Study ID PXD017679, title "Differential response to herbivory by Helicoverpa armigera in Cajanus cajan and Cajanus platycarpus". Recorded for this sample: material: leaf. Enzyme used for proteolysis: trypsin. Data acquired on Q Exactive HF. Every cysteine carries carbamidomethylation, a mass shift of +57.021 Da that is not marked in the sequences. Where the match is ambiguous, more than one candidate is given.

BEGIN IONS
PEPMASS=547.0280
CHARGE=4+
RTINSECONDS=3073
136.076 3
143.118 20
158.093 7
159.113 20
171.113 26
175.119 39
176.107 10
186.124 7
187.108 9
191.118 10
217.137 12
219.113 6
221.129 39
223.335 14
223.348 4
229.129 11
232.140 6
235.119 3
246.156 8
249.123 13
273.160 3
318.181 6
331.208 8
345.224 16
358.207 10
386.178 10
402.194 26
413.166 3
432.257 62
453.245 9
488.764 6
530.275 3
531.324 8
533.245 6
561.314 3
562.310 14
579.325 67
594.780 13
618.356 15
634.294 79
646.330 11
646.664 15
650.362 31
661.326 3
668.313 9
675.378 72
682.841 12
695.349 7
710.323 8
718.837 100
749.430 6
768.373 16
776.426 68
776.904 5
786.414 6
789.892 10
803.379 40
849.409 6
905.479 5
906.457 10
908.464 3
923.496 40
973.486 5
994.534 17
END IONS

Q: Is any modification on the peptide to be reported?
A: No, none to report.

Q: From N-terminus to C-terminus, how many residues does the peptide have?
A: Number of residues: 20.

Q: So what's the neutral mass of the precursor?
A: It is 2184.083 Da, since (m/z − 1.00728) × 4 gives that value.

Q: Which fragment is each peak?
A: 143.118 [internal-VA-CO] | 158.093 [y1-NH3+] | 159.113 [internal-SV-CO] | 171.113 [internal-VA] | 175.119 [y1+] | 187.108 [internal-SV] | 191.118 [internal-AF-CO] | 219.113 [internal-AF] | 221.129 [a2+] | 229.129 [y2-NH3+] | 235.119 [internal-PH] | 246.156 [y2+] | 249.123 [b2+] | 318.181 [internal-VAF] | 345.224 [y3+] | 386.178 [internal-GGRD] | 413.166 [internal-PAED] | 432.257 [y4+] | 561.314 [y5-H2O+] | 579.325 [y5+] | 634.294 [b6+] | 646.330 [y18+++] | 646.664 [y18+++ iso1] | 650.362 [y6+] | 661.326 [b12++] | 695.349 [y19+++] | 710.323 [b13-NH3++] | 718.837 [b13++] | 749.430 [y7+] | 768.373 [b14++]

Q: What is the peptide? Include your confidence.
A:
#1 TFGGRDPHRPAEDVAFSVAR	0.99

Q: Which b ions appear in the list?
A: b2, b6, b12, b13 and b14.

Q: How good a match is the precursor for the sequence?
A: Theoretical m/z = 547.0279, thus error = +0.2 ppm.